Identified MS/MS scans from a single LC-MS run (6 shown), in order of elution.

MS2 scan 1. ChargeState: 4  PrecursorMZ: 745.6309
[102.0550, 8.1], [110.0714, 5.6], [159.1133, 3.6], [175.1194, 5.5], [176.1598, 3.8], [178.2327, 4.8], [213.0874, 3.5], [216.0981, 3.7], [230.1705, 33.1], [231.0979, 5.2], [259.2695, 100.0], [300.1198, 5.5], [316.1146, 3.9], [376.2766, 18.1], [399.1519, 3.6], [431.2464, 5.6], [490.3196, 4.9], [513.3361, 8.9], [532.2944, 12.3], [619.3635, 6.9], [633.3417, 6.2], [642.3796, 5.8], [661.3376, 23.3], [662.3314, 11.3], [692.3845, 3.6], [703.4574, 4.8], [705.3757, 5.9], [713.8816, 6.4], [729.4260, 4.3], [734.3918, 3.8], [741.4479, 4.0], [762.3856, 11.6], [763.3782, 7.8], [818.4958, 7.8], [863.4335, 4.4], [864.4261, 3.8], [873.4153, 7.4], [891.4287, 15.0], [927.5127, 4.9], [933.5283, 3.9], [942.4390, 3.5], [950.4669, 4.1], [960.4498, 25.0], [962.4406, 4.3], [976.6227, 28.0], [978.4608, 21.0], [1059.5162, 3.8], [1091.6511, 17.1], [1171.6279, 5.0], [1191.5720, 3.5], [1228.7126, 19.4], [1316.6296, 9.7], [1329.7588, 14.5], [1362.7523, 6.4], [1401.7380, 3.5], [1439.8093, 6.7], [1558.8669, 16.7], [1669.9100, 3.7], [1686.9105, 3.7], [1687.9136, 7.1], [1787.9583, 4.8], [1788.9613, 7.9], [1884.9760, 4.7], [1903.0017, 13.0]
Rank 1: (tmt)-SNTETESVNTETQTHN(deam)K(tmt)ENK(tmt)
Confidence in the match: 0.99
Error: -3.1 ppm
Intensity explained: 60%
Source protein: Uncharacterized protein YozQ (yozQ, Q7WY68)
Location: 31-50
Neutral mass: 2978.494 Da
Assignments:
- 230.1705: intact tag
- 976.6227: y_4
- 960.4498: b_7-H2O
- 661.3376: b_4
- 978.4608: b_7
- 1228.7126: y_6
- 376.2766: y_1
- 1091.6511: y_5
- 1558.8669: y_9
- 891.4287: b_6
- 1329.7588: y_7
- 1903.0017: y_12
- 532.2944: b_3
- 762.3856: b_5
- 102.0550: E immonium
- 1788.9613: y_11
- 873.4153: b_6-H2O
- 1687.9136: y_10
- 619.3635: y_3
- 1439.8093: y_8-H2O
- 633.3417: a_4
- 110.0714: H immonium
- 431.2464: b_2
- 231.0979: internal-TE
- 490.3196: y_2
- 1884.9760: y_12-H2O
- 863.4335: a_6
- 950.4669: a_7
- 734.3918: a_5
- 1059.5162: b_8-H2O
- 1669.9100: y_10-H2O
- 216.0981: internal-NT
- 213.0874: internal-TE-H2O
- 1191.5720: b_9

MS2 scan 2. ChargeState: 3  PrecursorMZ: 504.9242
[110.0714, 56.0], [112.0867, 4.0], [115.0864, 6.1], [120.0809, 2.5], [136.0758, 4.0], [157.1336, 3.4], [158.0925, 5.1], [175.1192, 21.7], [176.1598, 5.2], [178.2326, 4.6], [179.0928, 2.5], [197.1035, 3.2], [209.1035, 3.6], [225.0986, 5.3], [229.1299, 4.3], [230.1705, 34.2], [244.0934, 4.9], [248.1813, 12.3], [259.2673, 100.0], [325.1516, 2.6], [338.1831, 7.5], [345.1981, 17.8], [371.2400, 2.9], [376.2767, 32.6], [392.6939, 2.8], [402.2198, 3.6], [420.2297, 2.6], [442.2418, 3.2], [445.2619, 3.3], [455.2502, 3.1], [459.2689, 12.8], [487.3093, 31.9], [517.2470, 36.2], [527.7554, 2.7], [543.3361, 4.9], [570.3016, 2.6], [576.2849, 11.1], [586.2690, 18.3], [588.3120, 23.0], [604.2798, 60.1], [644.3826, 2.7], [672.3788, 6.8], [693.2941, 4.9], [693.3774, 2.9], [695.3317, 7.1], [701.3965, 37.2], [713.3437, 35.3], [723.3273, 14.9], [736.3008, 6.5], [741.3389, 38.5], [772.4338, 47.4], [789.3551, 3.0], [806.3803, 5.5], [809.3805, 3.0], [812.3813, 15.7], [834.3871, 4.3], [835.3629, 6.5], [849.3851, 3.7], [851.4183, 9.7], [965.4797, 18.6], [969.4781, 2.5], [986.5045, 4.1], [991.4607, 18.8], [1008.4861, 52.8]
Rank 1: (tmt)-N(deam)GN(deam)SHAIENVAR
Confidence in the match: 0.99
Error: -1.6 ppm
Intensity explained: 57%
Source protein: Glycine--tRNA ligase beta subunit (glyS, P54381)
Location: 303-314
Neutral mass: 1511.751 Da
Assignments:
- 604.2798: b_4
- 110.0714: H immonium
- 772.4338: y_7
- 741.3389: b_5
- 701.3965: y_6
- 517.2470: b_3
- 713.3437: a_5
- 230.1705: intact tag
- 588.3120: y_5
- 175.1192: y_1
- 586.2690: b_4-H2O
- 345.1981: b_1
- 812.3813: b_6
- 723.3273: b_5-H2O
- 459.2689: y_4
- 576.2849: a_4
- 225.0986: internal-SH
- 158.0925: y_1-NH3
- 244.0934: internal-EN
- 229.1299: y_2-NH3
- 112.0867: R-NH3 immonium
- 209.1035: internal-HA
- 402.2198: b_2
- 197.1035: internal-SH-CO
- 442.2418: y_4-NH3
- 455.2502: y_8++
- 527.7554: b_8++
- 570.3016: y_5-H2O

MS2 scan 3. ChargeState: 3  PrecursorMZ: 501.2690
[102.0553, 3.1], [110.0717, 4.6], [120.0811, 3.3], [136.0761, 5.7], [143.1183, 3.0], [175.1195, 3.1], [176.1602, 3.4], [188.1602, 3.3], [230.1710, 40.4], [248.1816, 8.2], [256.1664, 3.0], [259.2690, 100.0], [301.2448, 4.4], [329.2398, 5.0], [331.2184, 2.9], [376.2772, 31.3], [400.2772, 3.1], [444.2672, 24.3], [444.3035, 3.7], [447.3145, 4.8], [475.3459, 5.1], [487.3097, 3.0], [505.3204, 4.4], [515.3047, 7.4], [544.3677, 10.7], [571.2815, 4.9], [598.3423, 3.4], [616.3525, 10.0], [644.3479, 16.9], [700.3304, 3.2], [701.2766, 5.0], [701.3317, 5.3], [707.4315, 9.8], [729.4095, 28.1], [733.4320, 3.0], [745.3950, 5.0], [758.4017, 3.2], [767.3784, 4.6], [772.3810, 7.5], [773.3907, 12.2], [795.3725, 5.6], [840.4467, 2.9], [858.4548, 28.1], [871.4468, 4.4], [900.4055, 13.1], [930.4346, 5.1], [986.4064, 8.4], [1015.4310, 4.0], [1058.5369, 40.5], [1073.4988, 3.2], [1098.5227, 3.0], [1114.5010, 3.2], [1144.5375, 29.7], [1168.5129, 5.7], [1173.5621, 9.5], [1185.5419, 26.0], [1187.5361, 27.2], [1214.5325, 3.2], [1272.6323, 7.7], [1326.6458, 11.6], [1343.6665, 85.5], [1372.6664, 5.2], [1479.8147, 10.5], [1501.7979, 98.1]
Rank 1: (tmt)-VDAEEYPAK(tmt) plus a sodium ion in place of a proton (+21.982 Da), site not determined
Confidence in the match: 0.90
Source protein: 3-oxoacyl-[acyl-carrier-protein] synthase 2 (fabF, O34340)
Location: 41-49
Neutral mass: 1500.785 Da
Assignments:
- 1501.7979: p
- 1058.5369: y_7
- 230.1710: intact tag
- 376.2772: y_1
- 858.4548: y_5
- 444.2672: b_2
- 644.3479: b_4
- 544.3677: y_3
- 616.3525: a_4
- 707.4315: y_4
- 1173.5621: y_8
- 515.3047: b_3
- 136.0761: Y immonium
- 795.3725: b_5
- 329.2398: b_1
- 447.3145: y_2
- 767.3784: a_5
- 301.2448: a_1
- 102.0553: E immonium
- 487.3097: a_3
- 840.4467: y_5-H2O

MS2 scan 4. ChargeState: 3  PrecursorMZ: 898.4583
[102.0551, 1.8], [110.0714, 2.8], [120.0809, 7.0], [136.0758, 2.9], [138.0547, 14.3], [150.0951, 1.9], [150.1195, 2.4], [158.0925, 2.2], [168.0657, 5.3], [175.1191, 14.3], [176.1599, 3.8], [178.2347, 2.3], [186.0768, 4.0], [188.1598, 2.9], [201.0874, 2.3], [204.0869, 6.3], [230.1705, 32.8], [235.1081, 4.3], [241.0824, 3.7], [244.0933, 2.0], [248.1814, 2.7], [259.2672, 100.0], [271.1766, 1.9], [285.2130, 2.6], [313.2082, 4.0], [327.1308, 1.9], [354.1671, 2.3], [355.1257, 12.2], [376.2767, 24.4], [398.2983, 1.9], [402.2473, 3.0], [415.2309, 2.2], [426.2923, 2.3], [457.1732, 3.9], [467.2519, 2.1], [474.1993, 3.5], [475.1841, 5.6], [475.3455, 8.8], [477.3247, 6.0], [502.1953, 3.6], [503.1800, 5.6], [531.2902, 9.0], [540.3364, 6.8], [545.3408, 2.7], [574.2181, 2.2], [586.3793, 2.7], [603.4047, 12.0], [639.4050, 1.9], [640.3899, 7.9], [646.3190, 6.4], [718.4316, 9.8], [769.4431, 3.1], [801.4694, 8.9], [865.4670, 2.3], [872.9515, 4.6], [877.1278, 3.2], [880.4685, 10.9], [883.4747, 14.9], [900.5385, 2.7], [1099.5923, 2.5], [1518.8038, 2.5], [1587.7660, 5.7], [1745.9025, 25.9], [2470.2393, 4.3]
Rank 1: (tmt)-M(ox)LNVEDPETGEK(tmt)LDDENIR with an M+2 precursor
Confidence in the match: 0.90
Intensity explained: 22%
Source protein: Bifunctional cytochrome P450/NADPH--P450 reductase 1 (cypD, O08394)
Location: 240-258
Neutral mass: 2692.353 Da (M+2 peak)
Assignments:
- 230.1705: intact tag
- 883.4747: b_6-CH4SO
- 175.1191: y_1
- 531.2902: y_4
- 540.3364: b_3-CH4SO
- 646.3190: y_5
- 872.9515: y_13++
- 402.2473: y_3
- 1518.8038: y_11
- 426.2923: b_2-CH4SO
- 158.0925: y_1-NH3
- 271.1766: y_2-NH3
- 639.4050: b_4-CH4SO
- 102.0551: E immonium

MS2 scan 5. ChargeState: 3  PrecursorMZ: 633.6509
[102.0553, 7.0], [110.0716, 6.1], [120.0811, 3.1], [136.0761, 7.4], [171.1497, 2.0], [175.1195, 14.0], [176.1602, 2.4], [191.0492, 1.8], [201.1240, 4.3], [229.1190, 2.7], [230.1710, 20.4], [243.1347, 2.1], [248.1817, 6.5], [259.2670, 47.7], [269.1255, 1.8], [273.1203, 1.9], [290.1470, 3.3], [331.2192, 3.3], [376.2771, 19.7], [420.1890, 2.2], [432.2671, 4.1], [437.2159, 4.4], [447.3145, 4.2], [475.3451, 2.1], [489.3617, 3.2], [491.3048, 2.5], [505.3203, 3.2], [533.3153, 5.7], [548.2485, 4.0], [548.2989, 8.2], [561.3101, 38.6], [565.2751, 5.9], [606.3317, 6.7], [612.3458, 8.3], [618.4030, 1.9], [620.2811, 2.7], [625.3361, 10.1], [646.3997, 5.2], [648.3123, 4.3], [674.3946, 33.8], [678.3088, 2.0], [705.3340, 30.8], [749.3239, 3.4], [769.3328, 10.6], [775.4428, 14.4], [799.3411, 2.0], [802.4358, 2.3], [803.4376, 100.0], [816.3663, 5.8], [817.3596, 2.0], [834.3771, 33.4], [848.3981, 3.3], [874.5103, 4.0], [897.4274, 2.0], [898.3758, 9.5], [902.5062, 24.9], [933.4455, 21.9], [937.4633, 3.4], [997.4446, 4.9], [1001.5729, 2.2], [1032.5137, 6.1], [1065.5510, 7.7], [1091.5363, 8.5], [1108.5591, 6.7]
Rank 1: (tmt)-TTELEVVEGM(ox)QFDR
Confidence in the match: 0.99
Error: +0.8 ppm
Intensity explained: 69%
Neutral mass: 1897.931 Da
Assignments:
- 803.4376: b_5
- 561.3101: b_3
- 674.3946: b_4
- 834.3771: y_7-CH4SO
- 705.3340: y_6-CH4SO
- 902.5062: b_6
- 933.4455: y_8-CH4SO
- 230.1710: intact tag
- 775.4428: a_5
- 175.1195: y_1
- 769.3328: y_6
- 898.3758: y_7
- 102.0553: E immonium
- 1032.5137: y_9-CH4SO
- 565.2751: y_4
- 533.3153: a_3
- 646.3997: a_4
- 997.4446: y_8
- 437.2159: y_3
- 201.1240: internal-EV-CO
- 648.3123: y_5-CH4SO
- 432.2671: b_2
- 874.5103: a_6
- 548.2485: y_4-NH3
- 331.2192: b_1
- 290.1470: y_2
- 120.0811: F immonium
- 229.1190: internal-EV
- 420.1890: y_3-NH3
- 1001.5729: b_7
- 243.1347: internal-EL
- 273.1203: y_2-NH3

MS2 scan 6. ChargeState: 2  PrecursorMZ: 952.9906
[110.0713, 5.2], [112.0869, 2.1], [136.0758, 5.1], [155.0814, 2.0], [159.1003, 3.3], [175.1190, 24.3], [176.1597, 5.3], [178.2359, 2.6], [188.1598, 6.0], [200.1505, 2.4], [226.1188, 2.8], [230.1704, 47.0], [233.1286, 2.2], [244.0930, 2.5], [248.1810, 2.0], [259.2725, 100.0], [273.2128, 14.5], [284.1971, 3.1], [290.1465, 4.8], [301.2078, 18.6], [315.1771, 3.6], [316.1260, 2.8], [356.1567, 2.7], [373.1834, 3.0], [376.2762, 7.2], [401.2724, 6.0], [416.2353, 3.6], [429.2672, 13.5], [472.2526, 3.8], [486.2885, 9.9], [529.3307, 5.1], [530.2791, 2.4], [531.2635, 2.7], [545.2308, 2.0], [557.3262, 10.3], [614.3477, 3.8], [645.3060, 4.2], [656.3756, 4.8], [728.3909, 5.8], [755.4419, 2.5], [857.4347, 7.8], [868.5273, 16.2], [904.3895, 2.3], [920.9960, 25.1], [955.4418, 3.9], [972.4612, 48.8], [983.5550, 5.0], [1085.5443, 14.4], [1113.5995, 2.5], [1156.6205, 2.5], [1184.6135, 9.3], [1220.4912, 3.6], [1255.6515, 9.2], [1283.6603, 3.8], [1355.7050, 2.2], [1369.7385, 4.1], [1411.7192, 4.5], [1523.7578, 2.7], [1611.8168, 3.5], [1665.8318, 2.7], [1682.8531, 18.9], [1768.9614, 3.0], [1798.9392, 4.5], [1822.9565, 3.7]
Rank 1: (tmt)-AQGAGNEDIVAIVM(ox)DR with an M+1 precursor
Confidence in the match: 0.99
Intensity explained: 55%
Source protein: Surfactin synthase subunit 2 (srfAB, Q04747)
Location: 1540-1555
Neutral mass: 1903.967 Da (M+1 peak)
Assignments:
- 972.4612: b_8
- 230.1704: intact tag
- 175.1190: y_1
- 301.2078: b_1
- 868.5273: y_8-CH4SO
- 273.2128: a_1
- 1085.5443: b_9
- 429.2672: b_2
- 557.3262: b_4
- 486.2885: b_3
- 1184.6135: b_10
- 1255.6515: b_11
- 857.4347: b_7
- 401.2724: a_2
- 728.3909: b_6
- 529.3307: a_4
- 983.5550: y_9-CH4SO
- 656.3756: y_6-CH4SO
- 290.1465: y_2
- 1411.7192: y_14-CH4SO
- 955.4418: b_8-NH3
- 614.3477: b_5
- 472.2526: y_4-CH4SO
- 1283.6603: y_12-CH4SO
- 284.1971: internal-IVA
- 373.1834: y_3-CH4SO
- 1156.6205: a_10
- 755.4419: y_7-CH4SO
- 112.0869: R-NH3 immonium

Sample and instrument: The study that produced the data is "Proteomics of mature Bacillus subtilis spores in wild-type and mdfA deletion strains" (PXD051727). The specimen is from Bacillus subtilis PY79. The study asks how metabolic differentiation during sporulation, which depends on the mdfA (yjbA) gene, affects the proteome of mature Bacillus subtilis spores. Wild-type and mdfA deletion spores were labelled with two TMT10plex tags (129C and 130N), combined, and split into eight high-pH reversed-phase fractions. Sample conditions: strain: PY79; material: mature spores; extract: high pH reversed-phase peptide fraction; fraction: 1. Digestion of the proteins employed trypsin. Instrument of acquisition: Orbitrap Fusion.